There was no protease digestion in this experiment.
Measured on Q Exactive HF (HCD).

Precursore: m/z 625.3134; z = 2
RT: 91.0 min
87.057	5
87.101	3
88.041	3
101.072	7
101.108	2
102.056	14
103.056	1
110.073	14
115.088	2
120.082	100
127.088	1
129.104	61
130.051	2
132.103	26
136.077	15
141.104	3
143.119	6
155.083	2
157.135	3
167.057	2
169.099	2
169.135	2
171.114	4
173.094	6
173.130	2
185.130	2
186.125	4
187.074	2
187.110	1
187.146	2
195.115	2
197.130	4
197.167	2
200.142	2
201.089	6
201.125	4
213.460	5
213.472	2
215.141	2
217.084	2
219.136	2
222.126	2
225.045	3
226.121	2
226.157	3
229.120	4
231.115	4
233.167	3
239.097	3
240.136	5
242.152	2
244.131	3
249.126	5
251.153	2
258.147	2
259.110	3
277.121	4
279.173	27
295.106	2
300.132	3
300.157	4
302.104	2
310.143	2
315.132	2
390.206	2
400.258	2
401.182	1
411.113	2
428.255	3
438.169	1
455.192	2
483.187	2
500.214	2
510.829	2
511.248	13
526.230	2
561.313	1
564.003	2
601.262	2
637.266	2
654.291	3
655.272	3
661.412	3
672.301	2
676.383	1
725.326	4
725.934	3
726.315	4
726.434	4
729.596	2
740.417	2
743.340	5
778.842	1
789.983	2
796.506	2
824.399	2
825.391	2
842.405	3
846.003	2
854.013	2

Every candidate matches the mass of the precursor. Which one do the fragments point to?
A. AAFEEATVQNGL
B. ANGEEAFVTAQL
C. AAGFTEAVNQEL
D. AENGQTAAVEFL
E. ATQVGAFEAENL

The answer is AENGQTAAVEFL, option D. The counts of b and y ions that match are 1 for A, 1 for B, 1 for C, 9 for D and 2 for E.

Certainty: very strong, 99%
Fragment matches: y1 +L 132.103; y2 +F 279.173; b2 +AE 201.089; b3 +N 315.132; b5 +GQ 500.214; b6 +T 601.262; b7 +A 672.301; b8 +A 743.340; b9 +V 842.405; y3-18 390.206; b5-17 483.187; b7-18 654.291; b7-17 655.272; b8-18 725.326; b8-17 726.315; b9-18 824.399; a2 173.094; internal TAA-18 226.121; internal AAV 242.152; internal TAA 244.131; internal NGQ 300.132; internal AVE 300.157; internal NGQT 401.182; immonium N 87.057; immonium Q 101.072; immonium E 102.056; immonium F 120.082; b9-18+i 825.391